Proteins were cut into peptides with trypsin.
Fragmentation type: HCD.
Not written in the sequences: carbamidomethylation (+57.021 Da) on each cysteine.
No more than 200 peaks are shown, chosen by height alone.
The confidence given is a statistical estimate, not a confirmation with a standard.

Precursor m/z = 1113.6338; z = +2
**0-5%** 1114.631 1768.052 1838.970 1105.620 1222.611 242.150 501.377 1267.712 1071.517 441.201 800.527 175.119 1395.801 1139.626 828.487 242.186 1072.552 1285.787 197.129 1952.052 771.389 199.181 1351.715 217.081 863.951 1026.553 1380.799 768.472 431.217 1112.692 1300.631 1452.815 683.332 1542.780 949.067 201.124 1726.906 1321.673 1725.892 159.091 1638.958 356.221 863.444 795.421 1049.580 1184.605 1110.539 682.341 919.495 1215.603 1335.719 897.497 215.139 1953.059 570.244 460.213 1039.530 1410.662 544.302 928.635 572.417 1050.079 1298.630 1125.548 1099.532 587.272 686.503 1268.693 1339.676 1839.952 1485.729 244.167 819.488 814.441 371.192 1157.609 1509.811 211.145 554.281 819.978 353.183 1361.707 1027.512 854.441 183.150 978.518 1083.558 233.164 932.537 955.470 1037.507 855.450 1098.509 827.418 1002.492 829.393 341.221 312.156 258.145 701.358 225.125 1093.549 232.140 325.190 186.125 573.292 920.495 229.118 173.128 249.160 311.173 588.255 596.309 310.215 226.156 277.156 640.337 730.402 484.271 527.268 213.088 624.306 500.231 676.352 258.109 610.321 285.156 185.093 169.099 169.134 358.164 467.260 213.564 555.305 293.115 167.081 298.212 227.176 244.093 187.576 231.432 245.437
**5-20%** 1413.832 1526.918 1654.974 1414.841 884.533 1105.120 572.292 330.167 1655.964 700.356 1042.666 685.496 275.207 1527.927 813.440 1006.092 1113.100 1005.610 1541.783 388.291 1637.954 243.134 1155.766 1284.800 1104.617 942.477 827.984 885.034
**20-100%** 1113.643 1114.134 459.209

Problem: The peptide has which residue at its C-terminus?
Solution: Lysine, i.e. K.

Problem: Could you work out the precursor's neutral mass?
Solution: Taking the proton mass 1.00728 off the m/z and then multiplying by 2 gives 2225.253 Da.

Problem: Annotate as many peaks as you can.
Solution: 275.207 = y2, 388.291 = y3, 501.377 = y4, 572.417 = y5, 685.496 = y6, 800.527 = y7, 928.635 = y8, 1042.666 = y9, 1155.766 = y10, 1284.800 = y11, 1413.832 = y12, 1526.918 = y13, 1654.974 = y14, 827.984 = y14^2+, 1768.052 = y15, 884.533 = y15^2+, 949.067 = y16^2+, 1005.610 = y17^2+, 217.081 = b2, 330.167 = b3, 459.209 = b4, 572.292 = b5, 700.356 = b6, 813.440 = b7, 942.477 = b8, 1071.517 = b9, 1184.605 = b10, 1298.630 = b11, 1541.783 = b13, 771.389 = b13^2+, 1725.892 = b15, 863.444 = b15^2+, 1838.970 = b16, 1952.052 = b17, 1395.801 = y12-18, 1637.954 = y14-17, 819.488 = y14-17^2+, 312.156 = b3-18, 441.201 = b4-18, 554.281 = b5-18, 682.341 = b6-18, 683.332 = b6-17, 795.421 = b7-18, 854.441 = b15-18^2+, 431.217 = a4, 1104.617 = precursor-18^2+, 1105.120 = precursor-17^2+, 199.181 = internal LL-28, 201.124 = internal DL-28, 215.139 = internal LE-28, 225.125 = internal LE-18, 227.176 = internal LL, 229.118 = internal DL, 242.150 = internal IQ, 242.186 = internal LK, 243.134 = internal LE, 298.212 = internal LAL, 353.183 = internal EIQ-18, 356.221 = internal LEI, 358.164 = internal DLE, 371.192 = internal EIQ, 460.213 = b4 13C, 573.292 = b5 13C, 686.503 = y6 13C, 701.358 = b6 13C, 814.441 = b7 13C, 828.487 = y14^2+ 13C, 863.951 = b15^2+ 13C, 885.034 = y15^2+ 13C, 1105.620 = precursor-17^2+ 13C, 1414.841 = y12 13C, 1527.927 = y13 13C, 1542.780 = b13 13C, 1638.958 = y14-17 13C, 1655.964 = y14 13C, 1726.906 = b15 13C, 1953.059 = b17 13C

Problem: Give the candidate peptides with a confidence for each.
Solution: TDLEIQIEELNKDLALLKK
How sure: confident

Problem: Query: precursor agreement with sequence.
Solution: +0.5 ppm, based on a calculated m/z of 1113.6332.

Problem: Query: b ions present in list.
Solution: b2, b3, b4, b5, b6, b7, b8, b9, b10, b11, b13, b15, b16 and b17.